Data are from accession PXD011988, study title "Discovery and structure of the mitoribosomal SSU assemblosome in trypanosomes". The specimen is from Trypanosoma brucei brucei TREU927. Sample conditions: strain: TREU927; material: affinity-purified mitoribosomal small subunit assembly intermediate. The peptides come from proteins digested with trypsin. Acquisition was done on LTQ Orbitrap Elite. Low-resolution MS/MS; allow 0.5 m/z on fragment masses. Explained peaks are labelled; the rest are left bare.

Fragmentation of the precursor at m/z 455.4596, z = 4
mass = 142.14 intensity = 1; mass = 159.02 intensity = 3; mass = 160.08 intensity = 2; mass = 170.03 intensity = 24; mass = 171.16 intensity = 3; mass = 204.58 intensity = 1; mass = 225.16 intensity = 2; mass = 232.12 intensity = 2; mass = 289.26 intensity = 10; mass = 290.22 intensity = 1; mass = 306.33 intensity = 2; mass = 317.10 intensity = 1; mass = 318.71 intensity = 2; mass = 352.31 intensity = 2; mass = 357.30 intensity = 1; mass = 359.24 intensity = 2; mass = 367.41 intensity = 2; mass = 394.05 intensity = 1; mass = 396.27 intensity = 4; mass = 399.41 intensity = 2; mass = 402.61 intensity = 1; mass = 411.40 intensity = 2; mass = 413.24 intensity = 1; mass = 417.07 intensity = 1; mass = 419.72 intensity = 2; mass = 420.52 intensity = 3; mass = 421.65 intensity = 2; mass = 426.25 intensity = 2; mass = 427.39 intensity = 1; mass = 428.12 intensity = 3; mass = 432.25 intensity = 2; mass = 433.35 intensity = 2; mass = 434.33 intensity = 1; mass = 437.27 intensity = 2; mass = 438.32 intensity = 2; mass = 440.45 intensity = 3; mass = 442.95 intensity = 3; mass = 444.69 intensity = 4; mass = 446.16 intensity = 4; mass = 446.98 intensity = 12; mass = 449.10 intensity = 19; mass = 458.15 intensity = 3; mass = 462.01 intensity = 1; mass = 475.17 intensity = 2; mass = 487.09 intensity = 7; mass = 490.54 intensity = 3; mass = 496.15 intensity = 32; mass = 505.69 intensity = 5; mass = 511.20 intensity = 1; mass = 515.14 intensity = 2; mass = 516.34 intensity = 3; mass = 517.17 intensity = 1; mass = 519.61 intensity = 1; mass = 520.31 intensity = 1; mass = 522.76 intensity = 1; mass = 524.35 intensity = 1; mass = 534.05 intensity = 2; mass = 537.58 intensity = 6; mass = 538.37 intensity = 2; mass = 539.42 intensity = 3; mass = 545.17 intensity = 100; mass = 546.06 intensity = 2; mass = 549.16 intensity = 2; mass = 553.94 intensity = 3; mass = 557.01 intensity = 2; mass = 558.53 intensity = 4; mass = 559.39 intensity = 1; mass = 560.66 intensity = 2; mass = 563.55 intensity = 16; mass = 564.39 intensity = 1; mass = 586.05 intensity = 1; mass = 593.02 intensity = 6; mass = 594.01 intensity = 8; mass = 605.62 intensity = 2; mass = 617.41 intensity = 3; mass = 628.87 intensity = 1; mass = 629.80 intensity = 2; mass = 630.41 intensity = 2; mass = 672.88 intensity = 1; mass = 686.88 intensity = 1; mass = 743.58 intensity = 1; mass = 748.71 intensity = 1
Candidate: unknown
Observed mass: 1817.809 Da